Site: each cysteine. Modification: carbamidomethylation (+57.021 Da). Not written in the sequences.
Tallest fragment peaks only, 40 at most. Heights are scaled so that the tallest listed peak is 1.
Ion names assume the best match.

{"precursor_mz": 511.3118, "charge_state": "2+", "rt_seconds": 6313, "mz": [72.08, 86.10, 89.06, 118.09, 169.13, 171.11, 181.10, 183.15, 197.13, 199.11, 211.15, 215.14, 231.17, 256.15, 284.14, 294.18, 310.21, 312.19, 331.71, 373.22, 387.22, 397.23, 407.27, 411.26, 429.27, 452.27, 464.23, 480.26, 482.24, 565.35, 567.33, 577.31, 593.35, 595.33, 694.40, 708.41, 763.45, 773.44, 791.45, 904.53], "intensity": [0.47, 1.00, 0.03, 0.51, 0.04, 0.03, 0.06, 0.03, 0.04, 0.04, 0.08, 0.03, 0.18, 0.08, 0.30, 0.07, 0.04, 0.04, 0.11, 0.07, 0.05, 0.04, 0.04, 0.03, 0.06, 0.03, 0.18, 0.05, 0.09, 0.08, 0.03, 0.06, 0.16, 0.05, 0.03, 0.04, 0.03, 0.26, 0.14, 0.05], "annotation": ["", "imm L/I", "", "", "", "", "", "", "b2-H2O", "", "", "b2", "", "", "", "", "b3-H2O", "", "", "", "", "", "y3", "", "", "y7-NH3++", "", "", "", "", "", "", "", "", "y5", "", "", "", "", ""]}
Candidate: TLLWTFIK
Conf.: 70%
Could also be: TLLTWFIK (15%)
The order of two neighbouring residues is in doubt.

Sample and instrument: Sample: Homo sapiens. The proteins underwent trypsin digestion. The instrument was Orbitrap Fusion, and the fragmentation method was HCD.